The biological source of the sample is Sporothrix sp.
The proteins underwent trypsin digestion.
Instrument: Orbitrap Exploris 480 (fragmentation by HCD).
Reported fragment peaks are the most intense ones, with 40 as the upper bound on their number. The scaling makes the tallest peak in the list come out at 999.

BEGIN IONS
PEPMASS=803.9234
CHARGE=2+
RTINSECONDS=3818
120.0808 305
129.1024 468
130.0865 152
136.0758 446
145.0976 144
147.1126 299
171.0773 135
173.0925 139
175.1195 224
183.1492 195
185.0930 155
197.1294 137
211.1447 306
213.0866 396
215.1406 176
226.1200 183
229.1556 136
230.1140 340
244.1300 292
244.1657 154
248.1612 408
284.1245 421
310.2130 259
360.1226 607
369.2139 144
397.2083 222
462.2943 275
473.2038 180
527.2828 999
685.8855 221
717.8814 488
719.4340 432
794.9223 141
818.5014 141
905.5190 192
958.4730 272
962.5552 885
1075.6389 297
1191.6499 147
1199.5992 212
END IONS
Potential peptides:
1. ATPDM(+15.99)LGSVGSITITK (very strong, 99%)
Calculated mass: 1605.8284 Da | Explained intensity: 48% | Backbone bonds with an ion: 8 of 15 | Precursor neutral mass: 1605.832 Da | Order not shown by the fragments: A1-T2, P3-M5, G7-S8, G10-I12, T13-I14
Annotated peaks: 129.1024 = y(1)-H2O, 130.0865 = y(1)-NH3, 145.0976 = a(2), 147.1126 = y(1), 173.0925 = b(2), 226.1200 = internal GSV-H2O, 244.1300 = internal GSV, 248.1612 = y(2), 360.1226 = internal PDM(+15.99), 462.2943 = y(4), 685.8855 = y(14)-CH4SO++, 717.8814 = y(14)++, 719.4340 = y(7), 794.9223 = precursor-H2O++, 818.5014 = y(8), 962.5552 = y(10), 1075.6389 = y(11)